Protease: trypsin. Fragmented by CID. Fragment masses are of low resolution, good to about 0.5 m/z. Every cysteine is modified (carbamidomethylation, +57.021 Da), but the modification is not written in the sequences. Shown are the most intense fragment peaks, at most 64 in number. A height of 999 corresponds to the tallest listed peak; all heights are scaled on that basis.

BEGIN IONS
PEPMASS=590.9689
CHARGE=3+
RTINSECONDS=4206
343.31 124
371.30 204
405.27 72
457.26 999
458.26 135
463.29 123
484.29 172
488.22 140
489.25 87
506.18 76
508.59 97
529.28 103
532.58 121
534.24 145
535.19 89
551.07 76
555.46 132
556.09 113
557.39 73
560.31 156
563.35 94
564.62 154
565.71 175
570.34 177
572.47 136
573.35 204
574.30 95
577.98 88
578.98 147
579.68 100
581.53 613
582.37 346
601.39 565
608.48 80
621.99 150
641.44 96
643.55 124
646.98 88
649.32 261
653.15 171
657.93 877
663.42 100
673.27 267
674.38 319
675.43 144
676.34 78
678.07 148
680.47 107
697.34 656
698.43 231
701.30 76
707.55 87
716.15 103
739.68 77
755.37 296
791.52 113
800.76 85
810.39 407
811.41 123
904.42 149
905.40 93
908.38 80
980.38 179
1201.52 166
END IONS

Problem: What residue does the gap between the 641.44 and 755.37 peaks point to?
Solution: gap=113.93; residue=asparagine (N); residue mass=114.04

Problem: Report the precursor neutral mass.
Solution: From (m/z − 1.00728) × 3 we get 1769.885 Da.

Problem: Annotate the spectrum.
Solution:
y4: 457.26
y5 +L: 570.34
y6 +A: 641.44
y7 +N: 755.37
y10 2+ +NCV: 564.62
y11 2+ +N: 621.99
y15 2+: 800.76
b6: 529.28
b10 2+: 508.59
b11 2+ +N: 565.71
b12 +A: 1201.52
b12 2+: 601.39
b13 2+ +L: 657.93
b14-H2O 2+: 697.34
y4 iso1: 458.26

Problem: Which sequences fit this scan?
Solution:
1. AVSSALNNCVNALPGQR [99%]

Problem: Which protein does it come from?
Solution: Talin-1 (A0A8W8NQ89), residues 1177 to 1193 (other genes whose proteins hold it: 7).

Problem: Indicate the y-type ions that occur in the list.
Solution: y4, y5, y6, y7, y10, y11 and y15.